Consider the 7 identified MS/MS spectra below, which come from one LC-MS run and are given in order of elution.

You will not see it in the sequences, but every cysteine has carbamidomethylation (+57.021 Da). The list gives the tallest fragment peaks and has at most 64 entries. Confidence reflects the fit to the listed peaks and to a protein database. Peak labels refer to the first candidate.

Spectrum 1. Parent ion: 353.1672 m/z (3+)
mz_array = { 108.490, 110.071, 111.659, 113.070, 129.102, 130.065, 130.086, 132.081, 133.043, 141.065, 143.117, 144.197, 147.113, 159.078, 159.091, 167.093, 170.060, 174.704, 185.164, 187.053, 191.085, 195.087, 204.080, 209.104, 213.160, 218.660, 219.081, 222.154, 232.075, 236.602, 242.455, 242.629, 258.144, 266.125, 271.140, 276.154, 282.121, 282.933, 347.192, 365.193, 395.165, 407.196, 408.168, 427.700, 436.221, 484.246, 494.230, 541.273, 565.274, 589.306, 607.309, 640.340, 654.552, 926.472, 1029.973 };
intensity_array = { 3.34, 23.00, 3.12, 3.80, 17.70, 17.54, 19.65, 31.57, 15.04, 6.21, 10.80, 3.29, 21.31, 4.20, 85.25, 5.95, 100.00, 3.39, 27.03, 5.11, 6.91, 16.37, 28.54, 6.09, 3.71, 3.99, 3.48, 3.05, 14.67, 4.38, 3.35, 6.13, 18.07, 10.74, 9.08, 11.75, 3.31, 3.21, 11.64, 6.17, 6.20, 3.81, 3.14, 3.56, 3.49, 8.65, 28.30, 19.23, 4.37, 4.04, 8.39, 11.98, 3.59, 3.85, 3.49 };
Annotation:
* 147.113 = y1 +K
* 276.154 = y2 +E
* 347.192 = y3 +A
* 484.246 = y4 +H
* 242.629 = y4^2
* 541.273 = y5 +G
* 271.140 = y5^2
* 640.340 = y6 +V
* 129.102 = y1-H2O
* 130.086 = y1-NH3
* 258.144 = y2-H2O
* 266.125 = int. GHA
* 365.193 = int. AVGH
* 395.165 = int. GHAE
* 110.071 = imm. H
* 133.043 = imm. C(cam)
* 159.091 = imm. W
Candidate: WCAVGHAEK
Posterior probability: 0.99
Bond coverage: 6 of 8

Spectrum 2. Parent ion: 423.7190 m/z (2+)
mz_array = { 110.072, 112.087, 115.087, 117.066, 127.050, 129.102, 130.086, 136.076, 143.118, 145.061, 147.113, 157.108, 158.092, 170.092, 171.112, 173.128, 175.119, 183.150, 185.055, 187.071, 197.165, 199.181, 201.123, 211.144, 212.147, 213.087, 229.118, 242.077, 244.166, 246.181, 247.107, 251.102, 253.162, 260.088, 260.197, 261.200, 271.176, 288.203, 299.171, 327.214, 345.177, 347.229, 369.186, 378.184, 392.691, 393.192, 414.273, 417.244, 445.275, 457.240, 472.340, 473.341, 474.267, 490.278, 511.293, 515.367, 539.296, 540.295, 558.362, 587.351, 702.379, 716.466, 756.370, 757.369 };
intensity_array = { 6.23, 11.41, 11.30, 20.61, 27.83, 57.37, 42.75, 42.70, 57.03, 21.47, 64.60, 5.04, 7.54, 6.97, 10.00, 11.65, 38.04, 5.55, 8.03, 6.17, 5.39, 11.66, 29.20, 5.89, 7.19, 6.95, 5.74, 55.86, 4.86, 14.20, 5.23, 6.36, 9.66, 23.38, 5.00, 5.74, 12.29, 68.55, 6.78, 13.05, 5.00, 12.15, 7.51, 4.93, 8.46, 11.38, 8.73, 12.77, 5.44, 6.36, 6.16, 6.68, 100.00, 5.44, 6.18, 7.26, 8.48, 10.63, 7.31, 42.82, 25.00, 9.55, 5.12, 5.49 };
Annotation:
* 175.119 = y1 +R
* 288.203 = y2 +L
* 417.244 = y3 +E
* 474.267 = y4 +G
* 587.351 = y5 +L
* 702.379 = y6 +D
* 145.061 = b2 +GS
* 260.088 = b3 +D
* 157.108 = y1-H2O
* 158.092 = y1-NH3
* 271.176 = y2-NH3
* 457.240 = y4-NH3
* 127.050 = b2-H2O
* 242.077 = b3-H2O
* 117.066 = a2
* 143.118 = int. LG-CO
* 171.112 = int. LG
* 187.071 = int. GE
* 201.123 = int. DL-CO
* 229.118 = int. DL
* 112.087 = imm. R-NH3
Candidate: GSDLGELR
Posterior probability: 0.99
Bond coverage: 6 of 7
From protein: Transferrin receptor protein 1 (tfr1a, A0A1S3QWQ7)

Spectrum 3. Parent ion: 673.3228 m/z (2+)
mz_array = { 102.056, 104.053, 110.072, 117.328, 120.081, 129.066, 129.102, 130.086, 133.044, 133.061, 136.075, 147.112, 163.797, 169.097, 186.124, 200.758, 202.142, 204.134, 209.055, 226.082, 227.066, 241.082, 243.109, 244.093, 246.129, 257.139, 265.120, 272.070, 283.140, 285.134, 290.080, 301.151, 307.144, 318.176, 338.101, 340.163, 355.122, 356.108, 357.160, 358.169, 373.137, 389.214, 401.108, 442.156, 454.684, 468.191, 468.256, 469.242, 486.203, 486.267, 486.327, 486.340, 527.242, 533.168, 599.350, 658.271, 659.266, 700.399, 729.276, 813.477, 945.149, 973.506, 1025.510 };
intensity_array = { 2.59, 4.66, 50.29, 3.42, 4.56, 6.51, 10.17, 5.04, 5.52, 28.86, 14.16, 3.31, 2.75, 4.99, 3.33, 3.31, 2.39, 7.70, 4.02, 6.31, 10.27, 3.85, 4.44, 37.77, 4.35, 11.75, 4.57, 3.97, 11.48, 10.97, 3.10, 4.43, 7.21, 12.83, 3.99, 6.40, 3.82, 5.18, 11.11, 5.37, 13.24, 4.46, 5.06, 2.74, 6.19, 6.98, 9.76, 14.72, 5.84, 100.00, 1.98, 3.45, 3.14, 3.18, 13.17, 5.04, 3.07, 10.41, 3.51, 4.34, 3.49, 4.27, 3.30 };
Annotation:
* 147.112 = y1 +K
* 204.134 = y2 +G
* 318.176 = y3 +N
* 389.214 = y4 +A
* 486.267 = y5 +P
* 599.350 = y6 +I
* 700.399 = y7 +T
* 813.477 = y8 +L
* 973.506 = y9 +C
* 244.093 = b2 +DQ
* 373.137 = b3 +E
* 533.168 = b4 +C
* 129.102 = y1-H2O
* 130.086 = y1-NH3
* 186.124 = y2-H2O
* 301.151 = y3-NH3
* 469.242 = y5-NH3
* 226.082 = b2-H2O
* 227.066 = b2-NH3
* 355.122 = b3-H2O
* 356.108 = b3-NH3
* 169.097 = int. PA
* 243.109 = int. ANG
* 272.070 = int. EC-H2O
* 283.140 = int. PAN
* 290.080 = int. EC
* 340.163 = int. PANG
* 102.056 = imm. E
* 133.044 = imm. C(cam)
Candidate: DQECLTIPANGK
Posterior probability: 0.99
Bond coverage: 10 of 11
From protein: Plasminogen (LOC106571394, A0A1S3MAB2)

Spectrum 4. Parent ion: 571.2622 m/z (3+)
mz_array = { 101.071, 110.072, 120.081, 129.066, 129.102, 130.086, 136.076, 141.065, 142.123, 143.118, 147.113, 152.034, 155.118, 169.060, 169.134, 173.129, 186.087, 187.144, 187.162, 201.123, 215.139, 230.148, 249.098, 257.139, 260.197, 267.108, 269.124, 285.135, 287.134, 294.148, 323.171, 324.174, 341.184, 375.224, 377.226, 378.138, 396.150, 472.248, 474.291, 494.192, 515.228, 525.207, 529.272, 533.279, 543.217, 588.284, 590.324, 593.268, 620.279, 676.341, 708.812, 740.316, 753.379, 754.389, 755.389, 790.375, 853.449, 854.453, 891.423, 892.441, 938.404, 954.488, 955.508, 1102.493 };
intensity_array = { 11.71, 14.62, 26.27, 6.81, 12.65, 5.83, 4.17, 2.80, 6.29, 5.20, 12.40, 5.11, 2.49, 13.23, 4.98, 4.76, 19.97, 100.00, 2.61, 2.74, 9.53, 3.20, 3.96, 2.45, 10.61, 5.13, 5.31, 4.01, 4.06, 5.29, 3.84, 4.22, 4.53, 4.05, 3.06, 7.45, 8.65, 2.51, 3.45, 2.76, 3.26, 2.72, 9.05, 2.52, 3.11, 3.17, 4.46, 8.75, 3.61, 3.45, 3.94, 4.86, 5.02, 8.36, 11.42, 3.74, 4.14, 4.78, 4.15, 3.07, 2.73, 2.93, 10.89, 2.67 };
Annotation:
* 147.113 = y1 +K
* 294.148 = y2 +M[Oxidation]
* 593.268 = y5 +GNQ
* 1102.493 = y9
* 620.279 = y10^2 +H
* 215.139 = b2 +TI
* 129.102 = y1-H2O
* 130.086 = y1-NH3
* 230.148 = y2-CH4SO
* 472.248 = y4-CH4SO
* 529.272 = y5-CH4SO
* 676.341 = y6-CH4SO
* 891.423 = y8-CH4SO
* 938.404 = y8-NH3
* 588.284 = y10-CH4SO^2
* 740.316 = y12-H2O^2
* 187.144 = a2
* 249.098 = int. EH-H2O
* 257.139 = int. HF-CO
* 267.108 = int. EH
* 285.135 = int. HF
* 378.138 = int. EEH-H2O
* 396.150 = int. EEH
* 543.217 = int. EEHF
* 101.071 = imm. Q
* 110.072 = imm. H
* 120.081 = imm. F
Candidate: TIEEHFTNFGNQM[Oxidation]K
Posterior probability: 0.90
Bond coverage: 6 of 13
From protein: Apolipoprotein C-I (apoc1, A0A1S3N6L4)

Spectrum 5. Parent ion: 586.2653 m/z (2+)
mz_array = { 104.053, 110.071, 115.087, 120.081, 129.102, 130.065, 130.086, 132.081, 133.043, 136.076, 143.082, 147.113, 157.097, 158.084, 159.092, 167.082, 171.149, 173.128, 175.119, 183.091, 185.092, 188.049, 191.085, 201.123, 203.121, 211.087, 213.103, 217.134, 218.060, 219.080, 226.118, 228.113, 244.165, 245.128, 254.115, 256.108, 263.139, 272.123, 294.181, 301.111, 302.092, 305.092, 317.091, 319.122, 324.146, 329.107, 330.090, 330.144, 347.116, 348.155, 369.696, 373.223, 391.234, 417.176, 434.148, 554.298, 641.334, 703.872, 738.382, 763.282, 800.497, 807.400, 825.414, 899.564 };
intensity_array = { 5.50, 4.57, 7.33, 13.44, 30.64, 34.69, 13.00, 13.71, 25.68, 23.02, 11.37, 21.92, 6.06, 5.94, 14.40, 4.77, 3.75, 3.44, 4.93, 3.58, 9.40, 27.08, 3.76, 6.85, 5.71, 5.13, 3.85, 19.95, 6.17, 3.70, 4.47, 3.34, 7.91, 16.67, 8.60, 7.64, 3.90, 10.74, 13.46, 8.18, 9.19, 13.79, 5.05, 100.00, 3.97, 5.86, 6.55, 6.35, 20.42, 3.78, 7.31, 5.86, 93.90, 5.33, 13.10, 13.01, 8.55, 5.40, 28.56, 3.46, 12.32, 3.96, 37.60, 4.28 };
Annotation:
* 147.113 = y1 +K
* 294.181 = y2 +F
* 391.234 = y3 +P
* 554.298 = y4 +Y
* 641.334 = y5 +S
* 738.382 = y6 +P
* 369.696 = y6^2
* 825.414 = y7 +S
* 347.116 = b2 +CW
* 434.148 = b3 +S
* 129.102 = y1-H2O
* 130.086 = y1-NH3
* 373.223 = y3-H2O
* 807.400 = y7-H2O
* 329.107 = b2-H2O
* 763.282 = b6-H2O
* 133.043 = a1
* 319.122 = a2
* 157.097 = int. SP-CO
* 167.082 = int. SP-H2O
* 185.092 = int. SP
* 217.134 = int. PF-CO
* 245.128 = int. PF
* 254.115 = int. SPS-H2O
* 272.123 = int. SPS
* 330.144 = int. PSY-H2O
* 348.155 = int. PSY
* 120.081 = imm. F
* 136.076 = imm. Y
* 159.092 = imm. W
Candidate: CWSPSYPFK
Posterior probability: 0.99
Bond coverage: 7 of 8
From protein: Interleukin-27 subunit beta (ebi3, A0A1S3MRX5)

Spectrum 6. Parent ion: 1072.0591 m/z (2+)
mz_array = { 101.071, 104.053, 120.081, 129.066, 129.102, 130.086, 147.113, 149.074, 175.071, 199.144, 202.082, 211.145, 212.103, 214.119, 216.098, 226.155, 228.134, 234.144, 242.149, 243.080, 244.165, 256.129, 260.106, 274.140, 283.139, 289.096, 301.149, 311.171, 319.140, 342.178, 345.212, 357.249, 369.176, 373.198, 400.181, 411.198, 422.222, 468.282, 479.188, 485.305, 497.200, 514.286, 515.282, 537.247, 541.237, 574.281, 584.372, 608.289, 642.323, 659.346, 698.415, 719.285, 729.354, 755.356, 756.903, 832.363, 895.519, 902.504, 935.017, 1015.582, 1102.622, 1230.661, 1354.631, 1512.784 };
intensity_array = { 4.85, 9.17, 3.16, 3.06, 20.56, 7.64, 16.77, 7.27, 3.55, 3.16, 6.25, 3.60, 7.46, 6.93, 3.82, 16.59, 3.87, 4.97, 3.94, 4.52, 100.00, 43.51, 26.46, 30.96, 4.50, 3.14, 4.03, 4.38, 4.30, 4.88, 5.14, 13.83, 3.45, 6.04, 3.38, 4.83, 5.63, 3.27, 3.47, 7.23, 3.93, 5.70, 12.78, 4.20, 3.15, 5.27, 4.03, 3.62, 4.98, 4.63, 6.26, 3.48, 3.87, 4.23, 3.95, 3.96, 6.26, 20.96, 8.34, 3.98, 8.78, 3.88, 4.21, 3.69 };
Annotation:
* 147.113 = y1 +K
* 244.165 = y2 +P
* 357.249 = y3 +I
* 485.305 = y4 +Q
* 584.372 = y5 +V
* 698.415 = y6 +N
* 902.504 = y8 +GF
* 1015.582 = y9 +I
* 1102.622 = y10 +S
* 1230.661 = y11 +Q
* 1512.784 = y14 +PNA
* 756.903 = y14^2
* 175.071 = b2 +SS
* 274.140 = b3 +V
* 574.281 = b6 +VNS
* 129.102 = y1-H2O
* 130.086 = y1-NH3
* 226.155 = y2-H2O
* 468.282 = y4-NH3
* 256.129 = b3-H2O
* 199.144 = int. VV
* 202.082 = int. NS
* 211.145 = int. IP
* 212.103 = int. PN
* 214.119 = int. VN
* 216.098 = int. QS
* 228.134 = int. VQ
* 242.149 = int. QI
* 283.139 = int. PNA
* 301.149 = int. VNS
* 319.140 = int. GFN
* 342.178 = int. NVQ
* 411.198 = int. PNAQ
* 101.071 = imm. Q
* 120.081 = imm. F
Candidate: SSVVNSGPNAQSIGFNVQIPK
Posterior probability: 0.99
Bond coverage: 14 of 20
From protein: Inter-alpha-trypsin inhibitor heavy chain H2 (LOC106576198, A0A1S3N022)
Likely co-fragmented peptide: MQLSQSLDNLQQFADSTSK, charge 2, m/z 1071.01; its peaks: y2 234.144, b2 260.106, y4 422.222, y5 537.247, y6 608.289, y7 755.356

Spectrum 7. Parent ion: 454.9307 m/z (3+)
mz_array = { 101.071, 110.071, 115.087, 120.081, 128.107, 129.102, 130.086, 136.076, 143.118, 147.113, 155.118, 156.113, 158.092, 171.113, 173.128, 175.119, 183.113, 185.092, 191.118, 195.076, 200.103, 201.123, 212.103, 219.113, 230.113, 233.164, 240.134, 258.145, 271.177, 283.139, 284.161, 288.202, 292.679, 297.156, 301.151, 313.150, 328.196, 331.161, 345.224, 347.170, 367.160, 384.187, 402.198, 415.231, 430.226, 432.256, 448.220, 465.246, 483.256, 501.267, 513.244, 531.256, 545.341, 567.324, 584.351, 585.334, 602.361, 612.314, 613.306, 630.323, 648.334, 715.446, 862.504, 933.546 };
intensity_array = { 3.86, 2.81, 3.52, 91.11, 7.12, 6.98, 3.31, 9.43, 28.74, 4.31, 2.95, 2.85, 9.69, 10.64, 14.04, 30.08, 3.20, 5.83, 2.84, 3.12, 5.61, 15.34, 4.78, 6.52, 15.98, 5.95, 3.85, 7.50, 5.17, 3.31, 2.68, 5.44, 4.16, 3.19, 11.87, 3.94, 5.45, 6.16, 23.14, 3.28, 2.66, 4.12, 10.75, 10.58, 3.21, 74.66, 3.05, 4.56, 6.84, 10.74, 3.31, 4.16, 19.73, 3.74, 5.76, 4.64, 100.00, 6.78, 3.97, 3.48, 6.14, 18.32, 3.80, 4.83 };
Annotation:
* 175.119 = y1 +R
* 288.202 = y2 +L
* 345.224 = y3 +G
* 432.256 = y4 +S
* 545.341 = y5 +L
* 602.361 = y6 +G
* 715.446 = y7 +I
* 933.546 = y9 +AF
* 201.123 = b2 +VT
* 430.226 = b4 +TQ
* 501.267 = b5 +A
* 648.334 = b6 +F
* 158.092 = y1-NH3
* 271.177 = y2-NH3
* 328.196 = y3-NH3
* 415.231 = y4-NH3
* 584.351 = y6-H2O
* 585.334 = y6-NH3
* 292.679 = y6-H2O^2
* 183.113 = b2-H2O
* 284.161 = b3-H2O
* 483.256 = b5-H2O
* 630.323 = b6-H2O
* 173.128 = a2
* 143.118 = int. IG-CO
* 171.113 = int. IG
* 191.118 = int. AF-CO
* 200.103 = int. QA
* 212.103 = int. TQ-H2O
* 219.113 = int. AF
* 230.113 = int. TQ
* 240.134 = int. GLS-H2O
* 258.145 = int. GLS
* 283.139 = int. TQA-H2O
* 301.151 = int. TQA
* 313.150 = int. TTQ-H2O
* 331.161 = int. TTQ
* 347.170 = int. QAF
* 402.198 = int. TTQA
* 448.220 = int. TQAF
* 101.071 = imm. Q
* 120.081 = imm. F
Candidate: VTTQAFIGLSGLR
Posterior probability: 0.99
Bond coverage: 10 of 12

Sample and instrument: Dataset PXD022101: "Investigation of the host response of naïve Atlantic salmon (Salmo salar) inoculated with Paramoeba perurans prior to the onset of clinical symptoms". Biological source: Salmo salar. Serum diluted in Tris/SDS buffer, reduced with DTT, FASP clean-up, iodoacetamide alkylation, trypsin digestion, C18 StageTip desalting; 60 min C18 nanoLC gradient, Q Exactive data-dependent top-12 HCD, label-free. Recorded for this sample: material: blood serum. The digest was prepared with trypsin. Precursors were fragmented using HCD; instrument: Q Exactive.